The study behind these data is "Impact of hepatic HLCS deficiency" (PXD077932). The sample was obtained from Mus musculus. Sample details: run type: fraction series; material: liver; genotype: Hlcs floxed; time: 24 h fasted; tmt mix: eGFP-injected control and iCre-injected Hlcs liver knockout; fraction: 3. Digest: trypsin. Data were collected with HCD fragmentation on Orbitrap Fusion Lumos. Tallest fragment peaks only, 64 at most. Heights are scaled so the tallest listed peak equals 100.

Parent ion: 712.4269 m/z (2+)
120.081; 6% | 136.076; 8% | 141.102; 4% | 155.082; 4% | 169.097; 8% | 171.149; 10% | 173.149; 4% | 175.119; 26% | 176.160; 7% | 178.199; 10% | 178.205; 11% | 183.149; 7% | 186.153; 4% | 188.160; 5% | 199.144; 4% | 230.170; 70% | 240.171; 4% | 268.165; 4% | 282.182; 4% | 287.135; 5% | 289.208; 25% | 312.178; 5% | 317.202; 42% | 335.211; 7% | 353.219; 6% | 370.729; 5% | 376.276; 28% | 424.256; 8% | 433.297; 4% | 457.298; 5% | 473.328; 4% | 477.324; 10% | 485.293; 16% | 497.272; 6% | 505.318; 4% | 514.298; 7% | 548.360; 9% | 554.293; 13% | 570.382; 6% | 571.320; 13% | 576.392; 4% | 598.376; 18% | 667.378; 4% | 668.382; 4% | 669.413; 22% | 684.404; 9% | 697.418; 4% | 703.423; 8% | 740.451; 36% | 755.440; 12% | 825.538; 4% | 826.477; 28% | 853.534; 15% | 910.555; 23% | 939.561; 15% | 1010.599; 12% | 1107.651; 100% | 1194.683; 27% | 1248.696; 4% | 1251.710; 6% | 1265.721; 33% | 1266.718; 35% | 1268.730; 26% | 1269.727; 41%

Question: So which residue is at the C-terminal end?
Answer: Arginine, symbol R.

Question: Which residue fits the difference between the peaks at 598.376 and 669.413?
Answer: A difference of 71.037 is observed; it matches alanine (A), residue mass 71.037.

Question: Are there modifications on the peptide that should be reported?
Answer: Yes, specifically a TMT 6/10/11-plex tag on the N-terminus.

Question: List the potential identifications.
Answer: (tmt)-SPAIAALGPIER
Confidence: almost certain, 99%

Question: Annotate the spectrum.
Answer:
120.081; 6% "none" | 136.076; 8% "none" | 141.102; 4% "int PA-CO" | 155.082; 4% "int GP" | 169.097; 8% "int PA" | 171.149; 10% "none" | 173.149; 4% "none" | 175.119; 26% "y1" | 176.160; 7% "none" | 178.199; 10% "none" | 178.205; 11% "none" | 183.149; 7% "none" | 186.153; 4% "none" | 188.160; 5% "none" | 199.144; 4% "none" | 230.170; 70% "intact tag" | 240.171; 4% "none" | 268.165; 4% "int LGP" | 282.182; 4% "int PAI" | 287.135; 5% "y2-NH3" | 289.208; 25% "a1" | 312.178; 5% "none" | 317.202; 42% "b1" | 335.211; 7% "none" | 353.219; 6% "int PAIA" | 370.729; 5% "none" | 376.276; 28% "none" | 424.256; 8% "int PAIAA" | 433.297; 4% "none" | 457.298; 5% "a3" | 473.328; 4% "none" | 477.324; 10% "none" | 485.293; 16% "b3" | 497.272; 6% "y4-NH3" | 505.318; 4% "none" | 514.298; 7% "y4" | 548.360; 9% "none" | 554.293; 13% "y5-NH3" | 570.382; 6% "a4" | 571.320; 13% "y5" | 576.392; 4% "none" | 598.376; 18% "b4" | 667.378; 4% "y6-NH3" | 668.382; 4% "none" | 669.413; 22% "b5" | 684.404; 9% "y6" | 697.418; 4% "none" | 703.423; 8% "precursor-H2O^2+" | 740.451; 36% "b6" | 755.440; 12% "y7" | 825.538; 4% "a7" | 826.477; 28% "y8" | 853.534; 15% "b7" | 910.555; 23% "b8" | 939.561; 15% "y9" | 1010.599; 12% "y10" | 1107.651; 100% "y11" | 1194.683; 27% "none" | 1248.696; 4% "none" | 1251.710; 6% "none" | 1265.721; 33% "none" | 1266.718; 35% "none" | 1268.730; 26% "none" | 1269.727; 41% "none"